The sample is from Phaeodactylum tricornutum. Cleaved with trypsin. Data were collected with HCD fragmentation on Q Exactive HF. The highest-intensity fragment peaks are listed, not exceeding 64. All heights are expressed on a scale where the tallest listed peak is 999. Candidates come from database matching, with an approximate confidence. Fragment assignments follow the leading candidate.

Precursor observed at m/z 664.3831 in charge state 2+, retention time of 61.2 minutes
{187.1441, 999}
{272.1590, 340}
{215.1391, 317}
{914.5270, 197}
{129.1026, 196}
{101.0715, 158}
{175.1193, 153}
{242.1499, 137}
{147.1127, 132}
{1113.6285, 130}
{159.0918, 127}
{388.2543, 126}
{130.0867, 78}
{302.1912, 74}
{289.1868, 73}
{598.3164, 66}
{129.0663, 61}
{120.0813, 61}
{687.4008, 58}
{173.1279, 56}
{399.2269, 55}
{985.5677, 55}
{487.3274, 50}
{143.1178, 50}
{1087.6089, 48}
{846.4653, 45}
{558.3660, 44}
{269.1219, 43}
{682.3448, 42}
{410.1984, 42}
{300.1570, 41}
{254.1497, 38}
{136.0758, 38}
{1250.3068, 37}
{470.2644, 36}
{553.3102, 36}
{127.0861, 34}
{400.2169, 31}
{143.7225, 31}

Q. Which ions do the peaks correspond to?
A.
147.1127 y1 +K
289.1868 y3 +AA
388.2543 y4 +V
487.3274 y5 +V
558.3660 y6 +A
687.4008 y7 +E
914.5270 y10 +GGL
985.5677 y11 +A
1113.6285 y13 +GA
215.1391 b2 +TL
272.1590 b3 +G
129.1026 y1-H2O
130.0867 y1-NH3
254.1497 b3-H2O
187.1441 a2
101.0715 internal GA-CO
129.0663 internal GA
242.1499 internal LGA
300.1570 internal GLE
399.2269 internal EAVV

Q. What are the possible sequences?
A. TLGAAGGLEAVVAAK
Reliability: 0.99
Alternative assignments: none found

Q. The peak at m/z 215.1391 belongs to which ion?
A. The identity of the m/z 215.1391 peak is b2: the first 2 residues (TL), charge 1+.

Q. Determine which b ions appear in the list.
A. b2 and b3.